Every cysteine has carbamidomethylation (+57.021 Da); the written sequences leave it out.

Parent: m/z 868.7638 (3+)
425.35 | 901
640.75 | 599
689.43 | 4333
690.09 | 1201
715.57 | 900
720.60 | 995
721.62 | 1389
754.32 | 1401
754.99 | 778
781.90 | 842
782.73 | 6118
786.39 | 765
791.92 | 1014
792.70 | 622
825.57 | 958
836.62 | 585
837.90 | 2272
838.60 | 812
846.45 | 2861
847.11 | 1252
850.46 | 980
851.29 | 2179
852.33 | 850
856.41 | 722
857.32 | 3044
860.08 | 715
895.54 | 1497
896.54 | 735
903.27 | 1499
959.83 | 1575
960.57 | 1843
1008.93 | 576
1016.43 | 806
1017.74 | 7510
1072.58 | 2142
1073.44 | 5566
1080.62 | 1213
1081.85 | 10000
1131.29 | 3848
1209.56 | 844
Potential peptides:
1) ETLVQDNIQWPTGLAVDYHNER[+6.0201] (0.90)
Mods: a heavy SILAC label on R22 | Calculated monoisotopic mass: 2603.2712 Da | Explained intensity: 57% | Bonds covered: 8 of 21 | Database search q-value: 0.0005 | Species: Mus musculus | Measured neutral mass: 2603.270 Da
Peaks accounted for: {"y18++": 1081.85, "y17++": 1017.74, "y13++": 782.73, "y12++": 689.43, "y19++": 1131.29, "y14++": 846.45, "y18-H2O++": 1072.58, "y16++": 959.83, "y15++": 903.27, "b8-H2O+": 895.54, "y18+++": 721.62, "b4-H2O+": 425.35, "b10-H2O+": 1209.56, "b8-H2O+ iso1": 896.54}

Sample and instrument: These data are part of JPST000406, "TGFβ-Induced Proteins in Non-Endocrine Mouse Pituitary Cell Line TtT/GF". Origin (species): Mus musculus. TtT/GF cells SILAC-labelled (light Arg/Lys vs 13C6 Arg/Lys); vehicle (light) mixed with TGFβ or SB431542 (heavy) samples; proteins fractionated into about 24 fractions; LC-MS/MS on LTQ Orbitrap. The sample: strain: TtT/GF; material: cultured cells; silac mix: vehicle (light) and TGFβ (heavy); fraction: fraction 2. Cleaved with trypsin. Spectrometer: LTQ Orbitrap. Fragment m/z values are accurate only to about 0.5.